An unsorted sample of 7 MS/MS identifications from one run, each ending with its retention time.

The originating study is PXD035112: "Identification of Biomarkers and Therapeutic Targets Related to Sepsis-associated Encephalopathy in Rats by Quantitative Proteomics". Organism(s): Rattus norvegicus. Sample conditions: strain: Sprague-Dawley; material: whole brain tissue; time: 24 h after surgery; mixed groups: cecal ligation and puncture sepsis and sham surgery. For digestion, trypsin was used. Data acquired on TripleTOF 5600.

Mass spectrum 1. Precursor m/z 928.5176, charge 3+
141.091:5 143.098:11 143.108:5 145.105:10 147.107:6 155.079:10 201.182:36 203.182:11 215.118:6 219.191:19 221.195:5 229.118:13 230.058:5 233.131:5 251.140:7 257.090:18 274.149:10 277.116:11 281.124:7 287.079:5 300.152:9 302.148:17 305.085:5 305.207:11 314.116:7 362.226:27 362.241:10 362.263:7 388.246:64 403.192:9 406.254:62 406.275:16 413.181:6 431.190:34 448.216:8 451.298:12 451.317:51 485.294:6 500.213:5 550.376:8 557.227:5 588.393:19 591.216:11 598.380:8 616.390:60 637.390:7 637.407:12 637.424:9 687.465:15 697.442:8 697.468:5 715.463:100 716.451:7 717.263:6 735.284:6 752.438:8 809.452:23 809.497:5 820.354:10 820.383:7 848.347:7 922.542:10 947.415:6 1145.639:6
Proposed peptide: [+304.2054]-TPLVPGFEC[+57.0215]SGIVEALGDSVK[+304.2054]
ID confidence: 99%
Annotated peaks: 155.079 PG internal, 229.118 VE internal, 277.116 FE internal, 300.152 VEA internal, 302.148 PGF internal, 305.207 intact tag, 406.254 b1, 431.190 PGFE internal, 451.317 y1, 485.294 b2-H2O, 550.376 y2, 588.393 a3, 591.216 PGFEC[+57.0215] internal, 598.380 b3-H2O, 616.390 b3, 637.424 y3, 687.465 a4, 697.442 b4-H2O, 715.463 b4, 752.438 y4, 809.452 y5, 922.542 y6, 1145.639 b8
RT: 60.3 min

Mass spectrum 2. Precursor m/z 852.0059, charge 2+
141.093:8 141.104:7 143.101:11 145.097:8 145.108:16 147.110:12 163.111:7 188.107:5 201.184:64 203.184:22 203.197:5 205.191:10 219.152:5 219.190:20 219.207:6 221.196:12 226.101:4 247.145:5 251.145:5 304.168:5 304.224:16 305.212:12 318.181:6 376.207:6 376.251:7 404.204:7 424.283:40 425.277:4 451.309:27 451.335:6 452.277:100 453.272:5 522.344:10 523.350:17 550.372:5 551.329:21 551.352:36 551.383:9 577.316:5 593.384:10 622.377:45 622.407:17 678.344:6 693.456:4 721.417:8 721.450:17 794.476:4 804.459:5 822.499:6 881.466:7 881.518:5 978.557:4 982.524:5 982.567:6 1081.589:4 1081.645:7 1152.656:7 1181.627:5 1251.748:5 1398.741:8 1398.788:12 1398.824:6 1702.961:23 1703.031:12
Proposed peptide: [+304.2054]-FVAVTSSNAAK[+304.2054]
ID confidence: 99%
Annotated peaks: 305.212 intact tag, 424.283 a1, 451.309 y1, 452.277 b1, 522.344 y2, 523.350 a2, 551.352 b2, 593.384 y3, 622.377 b3, 693.456 a4, 721.450 b4, 794.476 y5, 822.499 b5, 978.557 b7-H2O, 982.524 y7, 1081.589 y8, 1152.656 y9, 1181.627 b9
RT: 14.1 min

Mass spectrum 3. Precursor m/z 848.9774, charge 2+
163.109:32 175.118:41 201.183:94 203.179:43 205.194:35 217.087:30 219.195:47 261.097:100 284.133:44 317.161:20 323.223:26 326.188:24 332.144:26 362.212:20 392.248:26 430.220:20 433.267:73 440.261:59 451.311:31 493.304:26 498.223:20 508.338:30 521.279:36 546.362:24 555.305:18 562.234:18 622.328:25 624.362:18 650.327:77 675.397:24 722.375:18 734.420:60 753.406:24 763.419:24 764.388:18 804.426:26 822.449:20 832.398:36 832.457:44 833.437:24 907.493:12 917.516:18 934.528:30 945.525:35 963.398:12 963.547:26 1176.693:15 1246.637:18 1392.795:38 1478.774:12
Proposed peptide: [+304.2054]-SEELSLPEGK[+304.2054]
ID confidence: 99%
Annotated peaks: 392.248 b1, 451.311 y1, 508.338 y2, 521.279 b2, 622.328 a3, 650.327 b3, 763.419 b4, 917.516 y6-NH3, 945.525 b6-H2O, 963.547 b6, 1176.693 y8, 1246.637 b9
RT: 16.3 min

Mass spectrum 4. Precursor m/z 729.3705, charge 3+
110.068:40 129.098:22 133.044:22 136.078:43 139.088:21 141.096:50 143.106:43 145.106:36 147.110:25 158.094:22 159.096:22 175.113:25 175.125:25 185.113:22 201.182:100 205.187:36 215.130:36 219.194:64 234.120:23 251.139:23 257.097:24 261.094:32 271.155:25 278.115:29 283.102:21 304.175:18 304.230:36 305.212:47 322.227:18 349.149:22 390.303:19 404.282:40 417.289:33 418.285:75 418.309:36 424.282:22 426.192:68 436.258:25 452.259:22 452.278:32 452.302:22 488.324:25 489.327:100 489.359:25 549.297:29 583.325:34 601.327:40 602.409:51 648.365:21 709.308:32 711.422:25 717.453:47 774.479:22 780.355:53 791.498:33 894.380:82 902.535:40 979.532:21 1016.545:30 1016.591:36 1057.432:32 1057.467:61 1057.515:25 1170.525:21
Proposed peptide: [+304.2054]-LALDGQNIYNAC[+57.0215]C[+57.0215]TLR
ID confidence: 99%
Annotated peaks: 133.044 immonium C(cam), 136.078 immonium Y, 158.094 y1-NH3, 305.212 intact tag, 349.149 YNA internal, 390.303 a1, 489.327 b2, 602.409 b3, 709.308 y5, 717.453 b4, 774.479 b5, 780.355 y6, 894.380 y7, 902.535 b6, 1057.467 y8, 1170.525 y9
RT: 35.2 min

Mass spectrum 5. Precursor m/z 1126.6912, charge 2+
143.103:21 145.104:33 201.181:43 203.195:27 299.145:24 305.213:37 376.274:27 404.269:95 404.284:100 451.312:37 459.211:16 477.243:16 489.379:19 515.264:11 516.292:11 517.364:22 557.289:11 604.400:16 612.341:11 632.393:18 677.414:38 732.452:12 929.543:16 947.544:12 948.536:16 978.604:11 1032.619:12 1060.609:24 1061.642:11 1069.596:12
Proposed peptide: [+304.2054]-VISQTNLITTVTPEK[+304.2054]
ID confidence: 99%
Annotated peaks: 305.213 intact tag, 404.284 b1, 451.312 y1, 489.379 a2, 517.364 b2, 604.400 b3, 677.414 y3, 732.452 b4, 929.543 b6-H2O, 947.544 b6, 1060.609 b7
RT: 33.4 min

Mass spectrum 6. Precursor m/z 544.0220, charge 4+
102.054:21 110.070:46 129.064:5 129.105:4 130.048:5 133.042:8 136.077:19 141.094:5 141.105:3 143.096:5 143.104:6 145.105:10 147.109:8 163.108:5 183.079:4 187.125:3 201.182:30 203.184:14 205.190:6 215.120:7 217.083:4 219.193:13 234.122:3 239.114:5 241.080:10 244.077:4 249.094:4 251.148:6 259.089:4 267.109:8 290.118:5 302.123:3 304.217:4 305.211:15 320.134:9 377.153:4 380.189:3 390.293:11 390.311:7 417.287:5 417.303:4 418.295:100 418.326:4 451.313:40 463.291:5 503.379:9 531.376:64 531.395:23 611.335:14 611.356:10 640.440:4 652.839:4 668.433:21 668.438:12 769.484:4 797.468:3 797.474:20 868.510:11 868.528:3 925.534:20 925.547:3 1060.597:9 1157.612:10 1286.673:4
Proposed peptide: [+304.2054]-IIHEAGYSEEEC[+57.0215]K[+304.2054]
ID confidence: 99%
Annotated peaks: 102.054 immonium E, 110.070 immonium H, 129.064 AG internal, 133.042 immonium C(cam), 136.077 immonium Y, 239.114 HE-CO internal, 241.080 EE-H2O internal, 251.148 IH internal, 259.089 EE internal, 267.109 HE internal, 305.211 intact tag, 380.189 IHE internal, 418.295 b1, 451.313 y1, 503.379 a2, 531.376 b2, 611.356 y2, 640.440 a3, 652.839 b9++, 668.438 b3, 769.484 a4, 797.474 b4, 868.528 b5, 925.547 b6, 1157.612 b8-H2O, 1286.673 b9-H2O
RT: 10.8 min

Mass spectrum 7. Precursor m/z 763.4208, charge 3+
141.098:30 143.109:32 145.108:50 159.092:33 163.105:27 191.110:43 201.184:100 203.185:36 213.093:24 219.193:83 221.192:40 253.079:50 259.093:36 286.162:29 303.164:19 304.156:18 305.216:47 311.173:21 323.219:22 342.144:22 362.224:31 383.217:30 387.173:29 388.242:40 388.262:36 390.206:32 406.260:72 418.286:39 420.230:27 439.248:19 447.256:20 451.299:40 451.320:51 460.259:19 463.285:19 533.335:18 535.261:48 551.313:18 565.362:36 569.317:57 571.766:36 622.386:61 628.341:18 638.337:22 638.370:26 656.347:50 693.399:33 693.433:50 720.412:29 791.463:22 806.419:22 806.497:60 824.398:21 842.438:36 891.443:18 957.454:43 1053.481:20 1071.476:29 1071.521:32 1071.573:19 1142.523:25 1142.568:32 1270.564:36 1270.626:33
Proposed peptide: [+304.2054]-TYSWDNAQVILAGNK[+304.2054]
ID confidence: 99%
Annotated peaks: 159.092 immonium W, 406.260 b1, 451.320 y1, 551.313 b2-H2O, 565.362 y2, 569.317 b2, 622.386 y3, 628.341 y14+++, 638.337 b3-H2O, 656.347 b3, 693.433 y4, 806.497 y5, 842.438 b4, 957.454 b5, 1053.481 b6-H2O, 1071.521 b6, 1142.523 b7
RT: 38.8 min